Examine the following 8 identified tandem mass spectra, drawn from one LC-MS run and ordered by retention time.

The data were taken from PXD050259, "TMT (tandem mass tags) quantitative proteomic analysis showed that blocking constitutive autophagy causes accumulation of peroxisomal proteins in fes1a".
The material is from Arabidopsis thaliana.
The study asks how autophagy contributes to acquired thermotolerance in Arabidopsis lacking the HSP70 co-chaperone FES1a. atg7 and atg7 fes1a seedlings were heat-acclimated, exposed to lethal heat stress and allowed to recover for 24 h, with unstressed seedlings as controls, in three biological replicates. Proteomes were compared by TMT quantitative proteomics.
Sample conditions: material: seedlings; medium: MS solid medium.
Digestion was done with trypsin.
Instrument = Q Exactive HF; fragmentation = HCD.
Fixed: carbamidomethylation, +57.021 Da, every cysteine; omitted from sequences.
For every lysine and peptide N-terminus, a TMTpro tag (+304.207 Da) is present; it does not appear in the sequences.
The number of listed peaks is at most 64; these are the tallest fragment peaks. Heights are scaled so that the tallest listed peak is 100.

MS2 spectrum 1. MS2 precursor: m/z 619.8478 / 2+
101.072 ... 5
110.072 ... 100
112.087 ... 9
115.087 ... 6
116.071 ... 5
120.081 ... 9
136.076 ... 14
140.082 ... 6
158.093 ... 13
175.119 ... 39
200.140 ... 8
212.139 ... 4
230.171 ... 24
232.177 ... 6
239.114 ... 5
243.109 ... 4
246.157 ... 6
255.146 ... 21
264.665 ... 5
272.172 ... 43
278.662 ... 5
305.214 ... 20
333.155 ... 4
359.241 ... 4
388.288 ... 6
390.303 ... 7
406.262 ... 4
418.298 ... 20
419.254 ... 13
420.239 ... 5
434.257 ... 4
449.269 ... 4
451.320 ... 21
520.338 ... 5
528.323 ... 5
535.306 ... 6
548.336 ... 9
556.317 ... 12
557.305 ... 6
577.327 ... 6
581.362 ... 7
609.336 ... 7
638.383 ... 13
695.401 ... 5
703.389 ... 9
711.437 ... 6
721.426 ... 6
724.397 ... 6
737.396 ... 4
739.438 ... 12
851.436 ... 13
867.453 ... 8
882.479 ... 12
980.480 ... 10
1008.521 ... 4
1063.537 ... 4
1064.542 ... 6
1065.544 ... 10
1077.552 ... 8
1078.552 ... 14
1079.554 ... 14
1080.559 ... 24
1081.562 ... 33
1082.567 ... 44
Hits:
1. TEFGQVPR via the M+1 peak (prob. 99%)
Calculated monoisotopic mass: 1236.6787 Da
Matched intensity: 27%
Labelled peaks: 272.172 y(2) | 175.119 y(1) | 255.146 y(2)-NH3 | 305.214 whole tag | 158.093 y(1)-NH3 | 556.317 y(5) | 112.087 imm(R-NH3) | 703.389 y(6) | 120.081 imm(F) | 867.453 b(5) | 535.306 b(2) | 278.662 y(5)^2+ | 101.072 imm(Q) | 406.262 b(1) | 333.155 int FGQ

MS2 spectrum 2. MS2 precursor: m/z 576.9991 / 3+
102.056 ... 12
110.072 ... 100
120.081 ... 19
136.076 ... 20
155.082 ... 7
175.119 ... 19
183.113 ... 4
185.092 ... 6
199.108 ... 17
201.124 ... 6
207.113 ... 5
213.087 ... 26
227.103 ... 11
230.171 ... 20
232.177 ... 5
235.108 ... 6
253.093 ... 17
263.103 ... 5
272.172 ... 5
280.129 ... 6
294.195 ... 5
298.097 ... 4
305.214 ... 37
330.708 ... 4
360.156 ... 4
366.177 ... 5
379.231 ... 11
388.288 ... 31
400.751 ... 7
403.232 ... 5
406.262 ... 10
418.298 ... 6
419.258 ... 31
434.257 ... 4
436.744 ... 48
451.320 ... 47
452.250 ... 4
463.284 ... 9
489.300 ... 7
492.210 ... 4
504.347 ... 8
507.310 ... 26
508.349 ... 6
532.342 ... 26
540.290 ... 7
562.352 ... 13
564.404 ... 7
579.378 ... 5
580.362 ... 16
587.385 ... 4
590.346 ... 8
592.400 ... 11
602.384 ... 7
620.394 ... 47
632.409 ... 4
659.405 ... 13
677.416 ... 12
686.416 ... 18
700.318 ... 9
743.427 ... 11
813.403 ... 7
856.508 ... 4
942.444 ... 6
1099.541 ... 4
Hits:
1. TTLHDLYEK via the M+1 peak (prob. 99%)
Calculated monoisotopic mass: 1726.9751 Da
Matched intensity: 51%
Labelled peaks: 110.072 imm(H) | 436.744 b(5)^2+ | 451.320 y(1) | 620.394 b(3) | 305.214 whole tag | 507.310 b(2) | 136.076 imm(Y) | 253.093 int HD | 580.362 y(2) | 562.352 y(2)-H2O | 102.056 imm(E) | 743.427 y(3) | 592.400 a(3) | 379.231 b(4)^2+ | 406.262 b(1) | 602.384 b(3)-H2O | 489.300 b(2)-H2O | 366.177 int LHD | 856.508 y(4)

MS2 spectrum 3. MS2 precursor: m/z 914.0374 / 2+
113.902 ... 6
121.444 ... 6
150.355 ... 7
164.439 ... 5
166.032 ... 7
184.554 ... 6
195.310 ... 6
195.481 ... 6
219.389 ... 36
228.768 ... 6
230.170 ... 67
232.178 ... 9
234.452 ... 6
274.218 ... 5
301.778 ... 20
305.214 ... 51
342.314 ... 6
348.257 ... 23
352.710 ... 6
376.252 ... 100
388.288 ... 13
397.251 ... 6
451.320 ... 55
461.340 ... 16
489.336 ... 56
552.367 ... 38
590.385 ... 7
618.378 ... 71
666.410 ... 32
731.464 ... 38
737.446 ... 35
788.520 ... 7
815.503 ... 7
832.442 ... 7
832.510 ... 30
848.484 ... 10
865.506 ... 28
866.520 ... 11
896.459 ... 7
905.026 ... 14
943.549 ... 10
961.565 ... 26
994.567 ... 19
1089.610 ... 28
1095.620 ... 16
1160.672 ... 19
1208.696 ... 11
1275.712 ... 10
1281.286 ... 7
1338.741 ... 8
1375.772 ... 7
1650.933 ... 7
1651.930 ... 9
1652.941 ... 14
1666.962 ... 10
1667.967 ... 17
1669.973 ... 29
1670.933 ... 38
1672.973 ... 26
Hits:
1. AIELTEQANTK via the M+1 peak (prob. 99%)
Calculated monoisotopic mass: 1825.0442 Da
Matched intensity: 53%
Organism: Arabidopsis thaliana
Labelled peaks: 376.252 b(1) | 618.378 b(3) | 489.336 b(2) | 451.320 y(1) | 305.214 whole tag | 552.367 y(2) | 731.464 b(4) | 737.446 y(4) | 666.410 y(3) | 832.510 b(5) | 1089.610 b(7) | 865.506 y(5) | 348.257 a(1) | 461.340 a(2) | 943.549 b(6)-H2O | 848.484 y(5)-NH3 | 590.385 a(3)

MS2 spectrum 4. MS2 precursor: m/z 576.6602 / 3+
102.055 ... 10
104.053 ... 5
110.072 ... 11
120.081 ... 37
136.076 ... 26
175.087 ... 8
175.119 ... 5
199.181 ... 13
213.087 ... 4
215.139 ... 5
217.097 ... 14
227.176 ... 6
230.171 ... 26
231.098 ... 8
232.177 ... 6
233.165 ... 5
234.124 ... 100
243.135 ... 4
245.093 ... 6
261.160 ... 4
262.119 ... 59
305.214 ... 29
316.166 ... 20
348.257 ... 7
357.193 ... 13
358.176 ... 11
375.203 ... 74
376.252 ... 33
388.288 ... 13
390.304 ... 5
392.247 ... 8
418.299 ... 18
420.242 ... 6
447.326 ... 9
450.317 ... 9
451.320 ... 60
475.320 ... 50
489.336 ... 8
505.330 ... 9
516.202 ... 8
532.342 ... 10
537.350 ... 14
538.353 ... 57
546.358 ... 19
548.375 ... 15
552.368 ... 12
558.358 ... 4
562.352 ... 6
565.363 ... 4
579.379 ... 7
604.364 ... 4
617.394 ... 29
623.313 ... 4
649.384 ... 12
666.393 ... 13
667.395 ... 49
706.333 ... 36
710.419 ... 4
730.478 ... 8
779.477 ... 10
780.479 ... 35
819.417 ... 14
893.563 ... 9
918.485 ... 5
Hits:
1. DGNDLVVMQK via the M+1 peak (prob. 90%)
Calculated monoisotopic mass: 1725.9581 Da
Matched intensity: 16%
Labelled peaks: 451.320 y(1) | 706.333 b(4) | 305.214 whole tag | 819.417 b(5) | 392.247 a(1) | 579.379 y(2) | 562.352 y(2)-NH3 | 420.242 b(1) | 104.053 imm(M) | 918.485 b(6) | 710.419 y(3)

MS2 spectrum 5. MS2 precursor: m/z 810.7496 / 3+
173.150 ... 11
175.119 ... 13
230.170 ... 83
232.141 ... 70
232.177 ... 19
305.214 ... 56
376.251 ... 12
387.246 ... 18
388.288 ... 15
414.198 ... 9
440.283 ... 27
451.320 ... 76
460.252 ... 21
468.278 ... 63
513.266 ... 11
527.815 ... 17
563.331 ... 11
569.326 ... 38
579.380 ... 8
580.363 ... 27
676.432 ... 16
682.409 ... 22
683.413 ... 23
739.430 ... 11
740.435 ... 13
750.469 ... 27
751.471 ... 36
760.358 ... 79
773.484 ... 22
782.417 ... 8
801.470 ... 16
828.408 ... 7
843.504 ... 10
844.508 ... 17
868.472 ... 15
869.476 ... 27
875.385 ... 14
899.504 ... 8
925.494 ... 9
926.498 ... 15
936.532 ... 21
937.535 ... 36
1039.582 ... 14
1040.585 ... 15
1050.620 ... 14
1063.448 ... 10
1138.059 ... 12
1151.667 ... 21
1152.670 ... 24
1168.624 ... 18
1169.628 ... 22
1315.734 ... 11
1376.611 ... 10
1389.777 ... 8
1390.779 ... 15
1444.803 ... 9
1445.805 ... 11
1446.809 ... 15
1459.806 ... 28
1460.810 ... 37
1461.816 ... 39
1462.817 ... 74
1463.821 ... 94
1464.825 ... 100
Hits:
1. AMKDAIEGMN(+0.98)GQDLDGR (prob. 99%)
Calculated monoisotopic mass: 2429.2176 Da
Matched intensity: 19%
Labelled peaks: 760.358 y(7) | 232.141 y(2) | 305.214 whole tag | 460.252 y(4) | 527.815 b(4)^2+ | 875.385 y(8) | 175.119 y(1) | 376.251 b(1) | 563.331 b(5)^2+ | 1063.448 y(10) | 1376.611 y(13)

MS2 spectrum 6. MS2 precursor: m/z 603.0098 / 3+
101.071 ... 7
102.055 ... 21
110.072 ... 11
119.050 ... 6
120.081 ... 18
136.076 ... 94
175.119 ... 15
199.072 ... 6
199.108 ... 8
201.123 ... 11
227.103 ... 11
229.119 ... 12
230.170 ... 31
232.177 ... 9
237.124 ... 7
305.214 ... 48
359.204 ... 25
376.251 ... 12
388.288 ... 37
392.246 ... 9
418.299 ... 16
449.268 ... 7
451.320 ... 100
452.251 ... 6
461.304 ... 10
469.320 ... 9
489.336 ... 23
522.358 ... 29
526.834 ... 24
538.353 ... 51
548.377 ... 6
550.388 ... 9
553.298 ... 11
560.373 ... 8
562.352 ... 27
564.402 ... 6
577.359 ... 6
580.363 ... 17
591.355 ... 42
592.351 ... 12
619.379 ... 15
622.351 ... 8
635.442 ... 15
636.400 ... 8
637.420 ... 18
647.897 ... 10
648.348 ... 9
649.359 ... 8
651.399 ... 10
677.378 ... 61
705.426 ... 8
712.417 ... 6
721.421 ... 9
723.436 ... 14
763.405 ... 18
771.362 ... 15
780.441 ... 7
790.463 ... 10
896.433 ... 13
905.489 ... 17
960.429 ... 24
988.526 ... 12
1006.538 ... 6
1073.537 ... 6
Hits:
1. SGLDIDTYVSK via the M+1 peak (prob. 99%)
Calculated monoisotopic mass: 1805.0068 Da
Matched intensity: 40%
Labelled peaks: 451.320 y(1) | 136.076 imm(Y) | 677.378 b(4) | 538.353 y(2) | 305.214 whole tag | 562.352 b(3) | 637.420 y(3) | 905.489 b(6) | 988.526 b(7)-H2O | 790.463 b(5) | 392.246 b(1) | 449.268 b(2) | 1006.538 b(7)

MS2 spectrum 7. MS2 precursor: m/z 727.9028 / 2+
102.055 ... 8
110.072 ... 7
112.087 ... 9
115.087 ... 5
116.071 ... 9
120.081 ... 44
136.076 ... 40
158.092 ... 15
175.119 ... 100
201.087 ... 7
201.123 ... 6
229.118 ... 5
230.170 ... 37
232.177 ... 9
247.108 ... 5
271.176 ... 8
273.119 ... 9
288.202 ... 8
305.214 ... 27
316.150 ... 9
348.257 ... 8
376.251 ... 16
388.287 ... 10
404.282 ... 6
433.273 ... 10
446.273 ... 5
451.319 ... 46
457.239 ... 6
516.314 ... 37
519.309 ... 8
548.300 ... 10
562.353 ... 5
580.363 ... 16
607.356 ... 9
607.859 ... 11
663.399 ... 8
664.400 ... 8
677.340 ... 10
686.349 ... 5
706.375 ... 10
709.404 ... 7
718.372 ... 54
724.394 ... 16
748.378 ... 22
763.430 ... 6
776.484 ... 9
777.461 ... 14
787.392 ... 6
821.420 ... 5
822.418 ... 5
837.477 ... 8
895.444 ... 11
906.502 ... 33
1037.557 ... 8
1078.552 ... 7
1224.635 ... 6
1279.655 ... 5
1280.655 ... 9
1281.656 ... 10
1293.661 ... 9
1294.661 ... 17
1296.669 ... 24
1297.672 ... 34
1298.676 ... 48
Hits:
1. AGDEAFLSALR via the M+1 peak (prob. 99%)
Calculated monoisotopic mass: 1452.7897 Da
Matched intensity: 37%
Labelled peaks: 175.119 y(1) | 120.081 imm(F) | 906.502 y(8) | 305.214 whole tag | 748.378 b(5) | 376.251 b(1) | 158.092 y(1)-NH3 | 777.461 y(7) | 895.444 b(6) | 548.300 b(3) | 433.273 b(2) | 677.340 b(4) | 112.087 imm(R-NH3) | 288.202 y(2) | 102.055 imm(E) | 271.176 y(2)-NH3 | 348.257 a(1) | 1078.552 y(10) | 446.273 y(4)

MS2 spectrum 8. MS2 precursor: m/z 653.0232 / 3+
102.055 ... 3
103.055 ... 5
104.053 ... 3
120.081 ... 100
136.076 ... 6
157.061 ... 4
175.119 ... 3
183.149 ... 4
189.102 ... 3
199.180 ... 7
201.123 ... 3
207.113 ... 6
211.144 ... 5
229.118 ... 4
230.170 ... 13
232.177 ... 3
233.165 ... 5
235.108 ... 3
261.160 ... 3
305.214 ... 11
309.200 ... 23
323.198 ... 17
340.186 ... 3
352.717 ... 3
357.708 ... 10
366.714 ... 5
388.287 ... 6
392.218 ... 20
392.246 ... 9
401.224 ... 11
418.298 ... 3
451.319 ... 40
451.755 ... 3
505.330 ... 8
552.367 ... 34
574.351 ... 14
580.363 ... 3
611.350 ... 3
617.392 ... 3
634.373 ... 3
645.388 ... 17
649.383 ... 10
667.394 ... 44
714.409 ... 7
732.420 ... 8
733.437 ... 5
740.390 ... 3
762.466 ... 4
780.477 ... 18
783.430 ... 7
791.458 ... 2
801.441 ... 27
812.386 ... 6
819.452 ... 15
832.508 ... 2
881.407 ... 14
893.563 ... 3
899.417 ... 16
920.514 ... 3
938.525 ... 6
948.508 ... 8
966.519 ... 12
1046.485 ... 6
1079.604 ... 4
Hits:
1. SLS(+79.97)ASSFLIDTK (prob. 99%)
Calculated monoisotopic mass: 1956.0466 Da
Matched intensity: 61%
Labelled peaks: 120.081 imm(F) | 667.394 y(3) | 451.319 y(1) | 552.367 y(2) | 780.477 y(4) | 645.388 b(4)-H3PO4 | 899.417 b(6)-H2O | 819.452 b(6)-H3PO4 | 574.351 b(3)-H3PO4 | 966.519 b(7)-H3PO4 | 305.214 whole tag | 649.383 y(3)-H2O | 392.246 b(1) | 505.330 b(2) | 732.420 b(5)-H3PO4 | 207.113 int SF-CO | 812.386 b(5)-H2O | 1046.485 b(7)-H2O | 233.165 int FL-CO | 762.466 y(4)-H2O | 229.118 int ID | 1079.604 b(8)-H3PO4 | 201.123 int ID-CO | 893.563 y(5) | 235.108 int SF | 261.160 int FL